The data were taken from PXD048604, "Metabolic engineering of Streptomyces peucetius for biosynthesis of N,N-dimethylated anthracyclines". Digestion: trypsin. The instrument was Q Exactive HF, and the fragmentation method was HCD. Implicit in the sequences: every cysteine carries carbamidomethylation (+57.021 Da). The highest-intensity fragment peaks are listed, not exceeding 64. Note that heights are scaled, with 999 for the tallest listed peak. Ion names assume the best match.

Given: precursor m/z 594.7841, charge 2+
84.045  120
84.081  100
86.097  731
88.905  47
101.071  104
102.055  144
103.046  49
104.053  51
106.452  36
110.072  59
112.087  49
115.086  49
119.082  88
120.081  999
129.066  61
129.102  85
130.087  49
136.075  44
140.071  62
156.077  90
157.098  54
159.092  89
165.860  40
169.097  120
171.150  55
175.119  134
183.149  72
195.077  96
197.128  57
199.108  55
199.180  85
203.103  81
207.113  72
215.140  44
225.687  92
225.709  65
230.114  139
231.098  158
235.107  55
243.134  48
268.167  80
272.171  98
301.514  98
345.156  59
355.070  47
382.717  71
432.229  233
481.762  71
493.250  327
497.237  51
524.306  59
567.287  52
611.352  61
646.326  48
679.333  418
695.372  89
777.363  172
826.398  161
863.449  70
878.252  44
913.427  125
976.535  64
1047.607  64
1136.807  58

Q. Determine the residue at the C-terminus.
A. That is arginine (R).

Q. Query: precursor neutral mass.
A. 1187.554 Da, which is the difference m/z − 1.00728 multiplied by 2.

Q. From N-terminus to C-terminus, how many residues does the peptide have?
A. It has 11 residues.

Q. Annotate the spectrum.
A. y1 (175.12), y5 (493.25), y6 (679.33), y7 (826.40), y8 (913.43), b2 (129.07), b4-H2O (345.16), a2 (101.07), imm. R-NH3 (112.09), imm. F (120.08), imm. W (159.09)

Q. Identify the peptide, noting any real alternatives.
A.
1. GAFSFWGGFGR | 99%

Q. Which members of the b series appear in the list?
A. b2.

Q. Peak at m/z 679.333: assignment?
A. For m/z 679.333, the assignment is y6: the last 6 residues (WGGFGR), charge 1+.